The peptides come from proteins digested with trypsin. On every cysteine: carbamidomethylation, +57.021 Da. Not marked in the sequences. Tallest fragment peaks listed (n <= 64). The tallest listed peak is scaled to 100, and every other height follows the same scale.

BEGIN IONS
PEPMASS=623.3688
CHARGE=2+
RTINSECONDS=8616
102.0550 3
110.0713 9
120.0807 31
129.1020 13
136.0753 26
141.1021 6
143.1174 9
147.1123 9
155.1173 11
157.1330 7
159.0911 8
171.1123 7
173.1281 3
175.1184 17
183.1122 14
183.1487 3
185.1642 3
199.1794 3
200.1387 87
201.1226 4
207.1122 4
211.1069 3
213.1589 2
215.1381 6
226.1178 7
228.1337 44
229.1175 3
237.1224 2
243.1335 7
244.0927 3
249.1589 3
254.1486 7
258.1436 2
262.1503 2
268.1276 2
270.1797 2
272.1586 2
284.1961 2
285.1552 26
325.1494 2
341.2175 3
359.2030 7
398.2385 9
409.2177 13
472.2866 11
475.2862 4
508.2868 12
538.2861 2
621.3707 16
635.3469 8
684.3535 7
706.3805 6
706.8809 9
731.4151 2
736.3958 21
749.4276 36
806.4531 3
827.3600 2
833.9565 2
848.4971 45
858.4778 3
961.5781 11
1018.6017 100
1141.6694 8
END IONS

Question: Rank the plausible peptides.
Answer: NIGLVQLVFSR
Match confidence: almost certain

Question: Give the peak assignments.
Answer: 120.0807 -> imm(F); 143.1174 -> int IG-CO; 171.1123 -> int IG; 175.1184 -> y1; 185.1642 -> int LV-CO; 200.1387 -> a2; 211.1069 -> b2-NH3; 213.1589 -> int LV; 228.1337 -> b2; 262.1503 -> y2; 268.1276 -> b3-NH3; 270.1797 -> int GLV; 284.1961 -> int IGL; 285.1552 -> b3; 341.2175 -> int LVQ; 398.2385 -> b4; 409.2177 -> y3; 472.2866 -> y8-H2O^2; 508.2868 -> y4; 621.3707 -> y5; 731.4151 -> y6-H2O; 749.4276 -> y6; 848.4971 -> y7; 961.5781 -> y8; 1018.6017 -> y9